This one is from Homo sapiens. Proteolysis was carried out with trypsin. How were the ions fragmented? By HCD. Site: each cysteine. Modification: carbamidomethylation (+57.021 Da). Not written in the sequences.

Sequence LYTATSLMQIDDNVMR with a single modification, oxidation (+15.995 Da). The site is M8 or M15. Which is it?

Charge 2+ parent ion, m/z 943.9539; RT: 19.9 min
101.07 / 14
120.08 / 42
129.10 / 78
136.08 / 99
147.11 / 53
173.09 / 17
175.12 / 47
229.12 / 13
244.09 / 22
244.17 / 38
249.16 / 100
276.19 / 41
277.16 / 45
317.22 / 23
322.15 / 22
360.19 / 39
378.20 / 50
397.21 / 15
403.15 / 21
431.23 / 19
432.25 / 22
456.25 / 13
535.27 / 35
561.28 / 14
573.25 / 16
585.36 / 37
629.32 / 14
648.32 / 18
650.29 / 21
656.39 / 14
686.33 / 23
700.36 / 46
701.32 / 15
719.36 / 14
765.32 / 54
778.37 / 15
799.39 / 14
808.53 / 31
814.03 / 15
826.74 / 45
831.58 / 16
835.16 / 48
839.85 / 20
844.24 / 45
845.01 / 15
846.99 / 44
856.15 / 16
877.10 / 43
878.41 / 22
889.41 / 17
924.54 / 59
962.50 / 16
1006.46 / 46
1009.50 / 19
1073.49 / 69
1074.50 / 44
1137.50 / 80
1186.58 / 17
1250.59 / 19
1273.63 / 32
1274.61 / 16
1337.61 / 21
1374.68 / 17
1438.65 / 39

The modification is located at M15, i.e. LYTATSLMQIDDNVM(ox)R. A fit to y_4 at 535.27, y_6 at 765.32 and y_8 at 1006.46 is obtained with M15 and not with M8.

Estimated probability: 0.99
Explained peaks: {"101.07": "imm(Q)", "136.08": "imm(Y)", "175.12": "y_1", "249.16": "a_2", "277.16": "b_2", "322.15": "y_2", "360.19": "b_3-H2O", "378.20": "b_3", "431.23": "b_4-H2O", "535.27": "y_4", "650.29": "y_5", "701.32": "y_6-CH4SO", "765.32": "y_6", "878.41": "y_7", "1006.46": "y_8", "1009.50": "b_9", "1137.50": "y_9", "1250.59": "y_10", "1337.61": "y_11", "1374.68": "y_12-CH4SO", "1438.65": "y_12"}